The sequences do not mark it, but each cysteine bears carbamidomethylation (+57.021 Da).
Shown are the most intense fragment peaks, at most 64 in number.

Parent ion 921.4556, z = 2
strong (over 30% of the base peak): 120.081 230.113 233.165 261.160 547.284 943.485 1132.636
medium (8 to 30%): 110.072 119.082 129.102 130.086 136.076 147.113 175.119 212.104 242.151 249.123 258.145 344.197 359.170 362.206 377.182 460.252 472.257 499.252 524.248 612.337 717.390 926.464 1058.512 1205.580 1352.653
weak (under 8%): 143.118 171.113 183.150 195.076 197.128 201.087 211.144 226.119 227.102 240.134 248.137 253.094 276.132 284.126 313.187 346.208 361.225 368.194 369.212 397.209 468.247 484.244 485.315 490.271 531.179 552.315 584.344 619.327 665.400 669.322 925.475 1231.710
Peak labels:
mz,ion
147.113,y1
346.208,y3
460.252,y4
547.284,y5
717.390,y7
943.485,y9
1058.512,y10
1205.580,y11
1352.653,y12
261.160,b2
362.206,b3
490.271,b4
129.102,y1-H2O
130.086,y1-NH3
258.145,y2-NH3
925.475,y9-H2O
926.464,y9-NH3
344.197,b3-H2O
472.257,b4-H2O
619.327,b5-H2O
233.165,a2
143.118,int GI-CO
171.113,int GI
212.104,int TQ-H2O
227.102,int PE
230.113,int TQ
249.123,int FT
276.132,int QF
284.126,int PEG
359.170,int FTQ-H2O
377.182,int FTQ
397.209,int PEGI
484.244,int PEGIS
524.248,int FTQF
120.081,imm(F)
Peptide matches:
1. IFTQFFDPEGISNAQK (99%)
Chemical formula: C85H124N20O26; Theoretical neutral mass: 1840.8996 Da; Precursor error: -1.6 ppm; Share of listed intensity explained: 72%; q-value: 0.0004; Neutral mass: 1840.897 Da; Residues the ladder does not order: I1-F2, P8-E9, G10-I11, A14-Q15

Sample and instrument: Digested with trypsin. The data come from Q Exactive.